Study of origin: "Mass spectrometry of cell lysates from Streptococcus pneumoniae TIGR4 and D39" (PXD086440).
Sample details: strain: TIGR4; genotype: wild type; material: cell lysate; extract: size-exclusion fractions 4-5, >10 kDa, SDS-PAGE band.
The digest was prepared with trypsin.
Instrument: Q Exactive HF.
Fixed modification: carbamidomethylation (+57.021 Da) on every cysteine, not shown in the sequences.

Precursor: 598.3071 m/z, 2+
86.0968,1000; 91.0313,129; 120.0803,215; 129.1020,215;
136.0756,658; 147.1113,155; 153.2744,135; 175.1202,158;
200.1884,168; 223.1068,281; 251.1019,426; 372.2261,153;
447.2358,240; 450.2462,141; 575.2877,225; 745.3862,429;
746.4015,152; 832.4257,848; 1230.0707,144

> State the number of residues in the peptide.
The peptide has 12 residues.

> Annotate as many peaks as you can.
{"175.1202": "y(1) +R", "447.2358": "y(5)", "575.2877": "y(6) +Q", "745.3862": "y(8) +GL", "832.4257": "y(9) +S", "251.1019": "b(2) +YS", "223.1068": "a(2)", "86.0968": "imm(L/I)", "136.0756": "imm(Y)"}

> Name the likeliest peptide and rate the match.
YSISGLQGGTGR, 0.99

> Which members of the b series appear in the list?
b2.